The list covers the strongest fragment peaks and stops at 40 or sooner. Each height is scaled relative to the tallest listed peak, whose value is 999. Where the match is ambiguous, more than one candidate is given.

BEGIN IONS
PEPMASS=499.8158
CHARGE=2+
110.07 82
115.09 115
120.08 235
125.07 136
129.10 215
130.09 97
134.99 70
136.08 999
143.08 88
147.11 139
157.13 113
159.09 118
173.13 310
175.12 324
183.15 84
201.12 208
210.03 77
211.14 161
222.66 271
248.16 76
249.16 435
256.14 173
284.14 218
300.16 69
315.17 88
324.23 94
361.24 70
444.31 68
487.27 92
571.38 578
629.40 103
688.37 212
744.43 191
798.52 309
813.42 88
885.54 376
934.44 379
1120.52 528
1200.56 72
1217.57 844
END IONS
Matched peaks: 147.11 [y1 +K], 248.16 [y2 +T], 361.24 [y3 +L], 571.38 [y5 +PL], 798.52 [y8 +GGI], 885.54 [y9 +S], 201.12 [b2 +LS], 315.17 [b4 +GG], 129.10 [y1-H2O], 130.09 [y1-NH3], 173.13 [a2], 324.23 [internal-IPL]
Match: LSGGIPLLTK
Chance of being right: 99%
Chemical formula: C46H83N11O13 | Theoretical neutral mass: 997.6172 Da | Precursor error: -0.1 ppm | Cleavages seen: 7 of 9 | Source protein: Armadillo/beta-catenin-like repeat (Tb10.61.2450, Q388H0) | Protein positions: 782-791 | Organism: Trypanosoma brucei | Order taken from the database: P6-L7

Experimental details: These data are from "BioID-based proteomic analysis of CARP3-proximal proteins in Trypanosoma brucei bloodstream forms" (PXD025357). organism=Trypanosoma brucei. The proteins had been digested by trypsin. MS/MS acquired on Q Exactive. Peaks come from MaxQuant's processed lists, in which most multiply charged fragments are given as 1+.